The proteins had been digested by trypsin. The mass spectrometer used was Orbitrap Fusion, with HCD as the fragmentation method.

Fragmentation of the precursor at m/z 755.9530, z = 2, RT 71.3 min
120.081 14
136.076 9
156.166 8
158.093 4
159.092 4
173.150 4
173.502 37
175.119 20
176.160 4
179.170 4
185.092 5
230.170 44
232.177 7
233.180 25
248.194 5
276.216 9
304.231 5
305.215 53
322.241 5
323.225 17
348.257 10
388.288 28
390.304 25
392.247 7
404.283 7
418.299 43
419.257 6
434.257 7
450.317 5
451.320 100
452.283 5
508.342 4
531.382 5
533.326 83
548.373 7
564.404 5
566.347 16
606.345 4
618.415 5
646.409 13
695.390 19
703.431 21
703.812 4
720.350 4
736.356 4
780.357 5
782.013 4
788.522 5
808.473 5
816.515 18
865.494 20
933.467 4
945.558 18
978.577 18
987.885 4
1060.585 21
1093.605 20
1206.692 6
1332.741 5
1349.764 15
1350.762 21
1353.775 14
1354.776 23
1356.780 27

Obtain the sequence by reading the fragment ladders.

In neutral form, the 2+ precursor at m/z 755.9530 has a mass of 1509.891 Da.

Beginning at water plus a proton (19.018), read the y ions from the C-terminus:
y1 451.320: +432.302 = K(+304.21)
y2 566.347: +115.027 = D
y3 695.390: +129.043 = E
y4 808.473: +113.083 = L/I
y5 865.494: +57.021 = G
y6 978.577: +113.083 = L/I
y7 1093.605: +115.028 = D
Spacing between the final y ion and MH+: 417.29 = L/I with the terminal +304.21

The b series goes from the N-terminus, and its starting value is a proton (1.007):
b1 418.299: +417.292 = L/I with the terminal +304.21
b2 533.326: +115.027 = D
b3 646.409: +113.083 = L/I
b4 703.431: +57.022 = G
b5 816.515: +113.084 = L/I
b6 945.558: +129.043 = E
b7 1060.585: +115.027 = D
The whole peptide (MH+ - H2O) lies 432.30 above the last b ion, matching K(+304.21)

The matched sequence, [+304.2071]-LDLGLEDK[+304.2071], has a theoretical mass of 1509.890 Da. Note that the steps do not separate L from I.

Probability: 0.99
Peak labels: 451.32 is y1+, 533.33 is b2+, 305.22 is intact tag, 418.30 is b1+, 390.30 is a1+, 1060.59 is b7+, 703.43 is b4+, 865.49 is y5+, 1093.61 is y7+, 695.39 is y3+, 945.56 is b6+, 978.58 is y6+, 816.52 is b5+, 566.35 is y2+, 646.41 is b3+, 808.47 is y4+, 788.52 is a5+, 618.42 is a3+